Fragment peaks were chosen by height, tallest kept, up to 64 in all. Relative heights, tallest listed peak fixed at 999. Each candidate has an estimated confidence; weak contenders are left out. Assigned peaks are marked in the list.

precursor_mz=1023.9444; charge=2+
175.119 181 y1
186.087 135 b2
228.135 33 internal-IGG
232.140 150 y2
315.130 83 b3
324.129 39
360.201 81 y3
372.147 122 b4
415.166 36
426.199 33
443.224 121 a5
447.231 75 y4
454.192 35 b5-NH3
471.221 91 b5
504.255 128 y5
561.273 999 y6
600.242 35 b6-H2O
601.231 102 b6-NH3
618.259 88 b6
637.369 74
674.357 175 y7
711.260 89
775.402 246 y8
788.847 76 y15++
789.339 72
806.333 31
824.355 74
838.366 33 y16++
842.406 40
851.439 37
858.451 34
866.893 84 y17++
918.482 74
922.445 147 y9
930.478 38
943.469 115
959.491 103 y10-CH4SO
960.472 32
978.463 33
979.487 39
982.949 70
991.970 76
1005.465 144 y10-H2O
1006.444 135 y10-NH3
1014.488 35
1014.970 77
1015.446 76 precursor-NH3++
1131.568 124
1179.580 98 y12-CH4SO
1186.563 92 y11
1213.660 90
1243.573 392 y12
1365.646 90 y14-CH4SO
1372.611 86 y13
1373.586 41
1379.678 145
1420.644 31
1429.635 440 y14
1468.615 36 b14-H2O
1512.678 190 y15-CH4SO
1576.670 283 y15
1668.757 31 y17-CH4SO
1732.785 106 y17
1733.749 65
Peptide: NAEGVM[Oxidation]GEGYTM[Oxidation]TIGGSQGR
Confidence: very high
Modified residues: oxidation on M6 and oxidation on M12
Calculated monoisotopic mass: 2045.8783 Da
Precursor error: -2.0 ppm
Share of listed intensity explained: 77%
Backbone bonds with an ion: 17 of 19
Measured neutral mass: 2045.874 Da

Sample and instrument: Sample conditions: organism: Synechococcus; treatment: cyanophage infection. Peptides were produced with trypsin as the protease. MS instrument: Q Exactive | fragmentation: HCD.